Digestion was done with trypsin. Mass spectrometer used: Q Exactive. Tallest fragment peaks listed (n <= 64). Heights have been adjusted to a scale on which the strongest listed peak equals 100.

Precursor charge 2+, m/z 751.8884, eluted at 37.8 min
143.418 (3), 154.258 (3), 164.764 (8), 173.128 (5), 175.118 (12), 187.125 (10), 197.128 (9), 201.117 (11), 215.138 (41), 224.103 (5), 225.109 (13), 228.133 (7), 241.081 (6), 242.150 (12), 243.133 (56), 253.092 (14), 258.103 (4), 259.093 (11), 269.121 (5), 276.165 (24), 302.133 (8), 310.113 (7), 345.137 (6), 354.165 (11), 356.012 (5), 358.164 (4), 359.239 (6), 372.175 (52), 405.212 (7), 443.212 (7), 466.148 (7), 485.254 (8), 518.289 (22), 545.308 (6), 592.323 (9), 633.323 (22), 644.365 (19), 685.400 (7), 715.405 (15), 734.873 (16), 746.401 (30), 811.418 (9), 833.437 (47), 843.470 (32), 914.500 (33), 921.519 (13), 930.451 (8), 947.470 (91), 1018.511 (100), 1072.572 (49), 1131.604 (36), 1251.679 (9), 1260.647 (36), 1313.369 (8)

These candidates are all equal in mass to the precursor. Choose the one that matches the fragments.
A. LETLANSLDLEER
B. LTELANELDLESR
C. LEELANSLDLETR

C - LEELANSLDLETR. Compare the matched b and y ions: 3 for A, 2 for B and 14 for C.

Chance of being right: 0.99
Fragment assignments: [(175.12, "y1"), (215.14, "a2"), (241.08, "int EE-H2O"), (243.13, "b2"), (259.09, "int EE"), (276.17, "y2"), (354.17, "b3-H2O"), (372.18, "b3"), (405.21, "y3"), (443.21, "int EELA"), (485.25, "b4"), (518.29, "y4"), (633.32, "y5"), (746.40, "y6"), (833.44, "y7"), (930.45, "y8-NH3"), (947.47, "y8"), (1018.51, "y9"), (1131.60, "y10"), (1260.65, "y11")]